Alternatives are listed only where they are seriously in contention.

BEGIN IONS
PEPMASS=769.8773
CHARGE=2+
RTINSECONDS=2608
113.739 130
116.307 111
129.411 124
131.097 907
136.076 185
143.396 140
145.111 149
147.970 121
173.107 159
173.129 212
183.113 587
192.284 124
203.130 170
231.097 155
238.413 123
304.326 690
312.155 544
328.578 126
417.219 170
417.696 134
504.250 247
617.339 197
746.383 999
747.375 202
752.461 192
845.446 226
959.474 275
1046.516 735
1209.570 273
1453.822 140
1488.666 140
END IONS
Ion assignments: no assignments
Putative peptide: unassigned
Measured neutral mass: 1537.740 Da

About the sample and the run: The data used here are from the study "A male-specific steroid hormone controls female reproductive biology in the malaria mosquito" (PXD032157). Organism(s): Anopheles gambiae str. PEST. Experimental condition: material: female atrium (lower reproductive tract); treatment: mated to unlabelled male; time: 24 hours post-mating; extract: pellet (insoluble fraction). Peptides were produced with trypsin as the protease. Instrument used: Q Exactive HF. Fragmentation used: HCD.